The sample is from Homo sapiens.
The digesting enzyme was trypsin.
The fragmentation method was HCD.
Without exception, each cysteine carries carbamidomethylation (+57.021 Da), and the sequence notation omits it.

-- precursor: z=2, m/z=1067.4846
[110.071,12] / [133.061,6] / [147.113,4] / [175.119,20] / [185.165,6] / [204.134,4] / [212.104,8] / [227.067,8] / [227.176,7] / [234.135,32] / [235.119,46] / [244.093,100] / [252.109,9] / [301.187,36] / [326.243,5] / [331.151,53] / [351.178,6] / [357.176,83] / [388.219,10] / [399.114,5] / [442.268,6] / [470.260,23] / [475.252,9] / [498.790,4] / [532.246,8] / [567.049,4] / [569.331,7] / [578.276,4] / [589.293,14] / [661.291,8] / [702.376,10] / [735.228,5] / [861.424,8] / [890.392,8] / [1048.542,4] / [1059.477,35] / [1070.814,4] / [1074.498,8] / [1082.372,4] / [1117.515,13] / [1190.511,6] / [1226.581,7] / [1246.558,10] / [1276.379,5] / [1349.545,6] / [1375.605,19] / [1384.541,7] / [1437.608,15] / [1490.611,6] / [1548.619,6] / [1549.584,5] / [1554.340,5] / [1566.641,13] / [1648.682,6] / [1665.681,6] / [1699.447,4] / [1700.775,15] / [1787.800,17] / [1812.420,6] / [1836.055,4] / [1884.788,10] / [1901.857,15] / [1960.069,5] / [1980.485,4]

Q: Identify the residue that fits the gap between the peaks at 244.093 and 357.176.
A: Delta = 113.083; match: leucine or isoleucine (L/I) (residue mass 113.084).

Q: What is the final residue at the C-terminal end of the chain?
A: Lysine, symbol K.

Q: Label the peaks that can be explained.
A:
y1 +K: 147.113
y2 +G: 204.134
y3 +P: 301.187
y4 +S: 388.219
y5 +S: 475.252
y6 +N: 589.293
y7 +L: 702.376
y10 +NEE: 1074.498
b2 +DQ: 244.093
b3 +L: 357.176
b4 +L: 470.260
b5 +V: 569.331
y14-NH3: 1548.619
b2-NH3: 227.067
a4: 442.268
internal-LLV: 326.243

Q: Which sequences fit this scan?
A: DQLLVESCDNEELNSSPGK 99%

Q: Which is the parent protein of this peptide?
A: Rho guanine nucleotide exchange factor 26 (ARHGEF26, Q96DR7), residues 710 to 728.